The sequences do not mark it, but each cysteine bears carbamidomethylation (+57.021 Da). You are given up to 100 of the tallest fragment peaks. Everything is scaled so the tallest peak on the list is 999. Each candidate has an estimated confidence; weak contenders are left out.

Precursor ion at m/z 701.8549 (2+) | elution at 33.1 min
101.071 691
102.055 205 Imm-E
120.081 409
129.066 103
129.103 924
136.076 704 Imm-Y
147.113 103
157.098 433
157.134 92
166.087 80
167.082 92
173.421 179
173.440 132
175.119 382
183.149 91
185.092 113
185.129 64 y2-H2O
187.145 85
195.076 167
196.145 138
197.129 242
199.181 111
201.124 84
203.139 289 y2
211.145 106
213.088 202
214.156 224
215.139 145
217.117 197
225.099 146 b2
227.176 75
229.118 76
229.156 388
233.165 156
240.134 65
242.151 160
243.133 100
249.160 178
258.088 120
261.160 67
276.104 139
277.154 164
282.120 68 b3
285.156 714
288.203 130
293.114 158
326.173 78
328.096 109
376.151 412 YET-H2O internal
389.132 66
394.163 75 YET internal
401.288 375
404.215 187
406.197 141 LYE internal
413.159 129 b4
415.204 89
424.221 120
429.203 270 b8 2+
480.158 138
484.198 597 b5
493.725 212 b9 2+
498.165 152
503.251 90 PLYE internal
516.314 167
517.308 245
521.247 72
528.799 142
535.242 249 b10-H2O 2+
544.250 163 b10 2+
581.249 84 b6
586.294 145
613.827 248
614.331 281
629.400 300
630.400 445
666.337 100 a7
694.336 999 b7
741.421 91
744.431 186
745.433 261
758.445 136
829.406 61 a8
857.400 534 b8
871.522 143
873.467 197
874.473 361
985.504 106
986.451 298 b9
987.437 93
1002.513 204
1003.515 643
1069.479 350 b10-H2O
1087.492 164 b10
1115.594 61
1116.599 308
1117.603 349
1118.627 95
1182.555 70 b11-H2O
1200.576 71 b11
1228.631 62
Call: SHGMAPLYETLIA
Confidence: very high, 99%
Other candidates: none found
Mods: none
Elemental formula: C63H99N15O19S
Monoisotopic mass: 1401.6962 Da
Precursor error: -0.7 ppm
Source protein: 26S proteasome non-ATPase regulatory subunit 6 homolog (RPN7, Q93Y35)
Residues: 45-57
Species: Arabidopsis thaliana
Cleavage: one end was not made by the enzyme
Residues whose order the peaks leave open: S1-H2, I12-A13

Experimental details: Sample: Arabidopsis thaliana. Experimental condition: strain: T87 cell line; material: cultured cells; genotype: stably expressing 3xFLAG-10xHis-NRPE1 and GFP; extract: anti-FLAG affinity purified Pol V complex; medium: JPL3 medium. Digestion enzyme: trypsin. Spectra from Q Exactive, fragmentation method HCD.